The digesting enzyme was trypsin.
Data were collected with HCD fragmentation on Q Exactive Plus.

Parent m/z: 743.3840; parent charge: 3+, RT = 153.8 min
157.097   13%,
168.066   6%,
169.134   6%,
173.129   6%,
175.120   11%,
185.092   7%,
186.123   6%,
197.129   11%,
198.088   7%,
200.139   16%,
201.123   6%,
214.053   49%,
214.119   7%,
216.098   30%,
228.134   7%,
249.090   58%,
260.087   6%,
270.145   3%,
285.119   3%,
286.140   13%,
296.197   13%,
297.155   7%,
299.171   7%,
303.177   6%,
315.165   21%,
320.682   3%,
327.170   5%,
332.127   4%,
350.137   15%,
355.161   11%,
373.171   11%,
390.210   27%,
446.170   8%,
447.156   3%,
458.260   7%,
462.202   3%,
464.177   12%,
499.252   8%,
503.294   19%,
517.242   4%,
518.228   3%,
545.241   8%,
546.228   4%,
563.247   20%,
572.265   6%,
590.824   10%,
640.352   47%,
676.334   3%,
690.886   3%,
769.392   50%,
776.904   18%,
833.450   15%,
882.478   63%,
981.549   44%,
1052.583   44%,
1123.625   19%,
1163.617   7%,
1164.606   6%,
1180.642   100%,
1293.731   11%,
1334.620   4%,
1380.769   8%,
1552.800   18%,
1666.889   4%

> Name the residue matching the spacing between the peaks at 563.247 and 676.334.
The interval measures 113.087 and matches leucine or isoleucine (L/I), residue mass 113.084.

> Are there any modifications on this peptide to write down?
Yep: oxidation on M2.

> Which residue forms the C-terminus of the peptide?
R, arginine.

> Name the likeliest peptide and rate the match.
TM(ox)TNVLGDSIGAAVIEHLSQR
Confidence: 0.99

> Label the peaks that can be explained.
173.129 -> internal SI-CO, 175.120 -> y1, 185.092 -> b2-CH4SO, 186.123 -> internal NV-CO, 198.088 -> internal TN-H2O, 201.123 -> internal SI, 214.119 -> internal NV, 216.098 -> internal TN, 249.090 -> b2, 260.087 -> internal GDS, 286.140 -> b3-CH4SO, 297.155 -> internal TNV-H2O, 299.171 -> internal GAAV, 303.177 -> y2, 315.165 -> internal TNV, 320.682 -> y5^2, 332.127 -> b3-H2O, 350.137 -> b3, 373.171 -> internal LGDS, 390.210 -> y3, 446.170 -> b4-H2O, 447.156 -> b4-NH3, 462.202 -> internal M(ox)TNV, 464.177 -> b4, 499.252 -> b5-CH4SO, 503.294 -> y4, 545.241 -> b5-H2O, 546.228 -> b5-NH3, 563.247 -> b5, 590.824 -> y11^2, 640.352 -> y5, 676.334 -> b6, 690.886 -> y13^2, 769.392 -> y6, 776.904 -> y15^2, 833.450 -> y16^2, 882.478 -> y7, 981.549 -> y8, 1052.583 -> y9, 1123.625 -> y10, 1163.617 -> y11-NH3, 1180.642 -> y11, 1293.731 -> y12, 1380.769 -> y13, 1552.800 -> y15